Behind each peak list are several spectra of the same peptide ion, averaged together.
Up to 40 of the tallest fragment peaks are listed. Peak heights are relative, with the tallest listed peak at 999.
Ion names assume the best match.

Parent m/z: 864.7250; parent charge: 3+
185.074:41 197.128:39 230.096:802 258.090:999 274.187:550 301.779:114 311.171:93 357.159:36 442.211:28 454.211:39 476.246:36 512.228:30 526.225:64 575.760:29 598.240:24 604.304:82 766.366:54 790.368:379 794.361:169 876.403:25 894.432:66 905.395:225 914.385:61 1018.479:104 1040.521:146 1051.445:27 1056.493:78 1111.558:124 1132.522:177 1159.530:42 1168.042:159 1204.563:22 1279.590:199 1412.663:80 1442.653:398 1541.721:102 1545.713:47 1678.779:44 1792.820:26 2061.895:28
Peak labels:
258.090	b2
230.096	a2
274.187	y2
1442.653	y12
790.368	y7
905.395	y8
1279.590	y11
1132.522	y10
1168.042	y20^2
1018.479	y9
1541.721	y13
311.171	internal PVN
604.304	y5
526.225	b9^2
914.385	b8
1678.779	y14
1159.530	y20-NH3^2
454.211	b4
197.128	internal PV
476.246	y4
357.159	internal C[Carbamidomethyl]PV
575.760	b10^2
442.211	internal PVNM
1051.445	b9
1792.820	y15
Matches:
1) PC[Carbamidomethyl]PVNMTNHVYFNLDGEQSDVR (0.99)
Theoretical neutral mass: 2591.1533 Da | Protein match: Aldose 1-epimerase (galM, P0A9C3) | Residues: 167-188 | Protein's organism: Escherichia coli | Stretches of unproven order: P1-C2, P3-V4, N5-T7, G16-E17, S19-D20, V21-R22

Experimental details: Taxonomy: Escherichia coli. Fragmentation used: HCD.